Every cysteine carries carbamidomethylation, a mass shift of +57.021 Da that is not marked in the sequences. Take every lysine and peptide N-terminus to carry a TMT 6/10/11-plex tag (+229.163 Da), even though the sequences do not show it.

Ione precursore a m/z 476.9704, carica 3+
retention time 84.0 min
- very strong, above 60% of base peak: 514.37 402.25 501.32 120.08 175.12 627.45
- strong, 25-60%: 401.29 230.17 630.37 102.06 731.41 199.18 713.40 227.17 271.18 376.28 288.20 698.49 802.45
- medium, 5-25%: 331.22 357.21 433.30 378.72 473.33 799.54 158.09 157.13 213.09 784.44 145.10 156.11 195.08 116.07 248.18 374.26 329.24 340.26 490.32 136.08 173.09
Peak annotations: 175.12 y1 +R, 288.20 y2 +L, 401.29 y3 +L, 514.37 y4 +L, 627.45 y5 +I, 698.49 y6 +A, 799.54 y7 +T, 331.22 b1 +T, 402.25 b2 +A, 501.32 b3 +V, 630.37 b4 +E, 731.41 b5 +T, 802.45 b6 +A, 158.09 y1-NH3, 271.18 y2-NH3, 713.40 b5-H2O, 784.44 b6-H2O, 374.26 a2, 473.33 a3, 145.10 TA-CO internal, 173.09 TA internal, 199.18 IL-CO internal, 227.17 IL internal, 340.26 ILL internal, 102.06 immonium E, 230.17 intact tag
Sequence: TAVETAILLLR
Probability: 99%
Mods: only the fixed ones
Monoisotopic mass: 1427.8915 Da
Matched intensity: 79%
Bond coverage: 10 of 10
From protein: T-complex protein 1 subunit gamma (CCT3, A0A669EHC3)
Protein positions: 508-518
Residues the ladder does not order: none

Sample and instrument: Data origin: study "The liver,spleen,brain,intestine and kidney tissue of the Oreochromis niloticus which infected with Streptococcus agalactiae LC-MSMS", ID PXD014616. Organism(s): Oreochromis niloticus niloticus. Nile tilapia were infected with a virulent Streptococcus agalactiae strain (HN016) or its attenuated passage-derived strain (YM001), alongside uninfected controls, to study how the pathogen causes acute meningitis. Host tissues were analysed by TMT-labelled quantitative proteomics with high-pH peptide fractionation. Experimental condition: fraction: 10. Digestion: trypsin. Instrument: Q Exactive; fragmentation: HCD.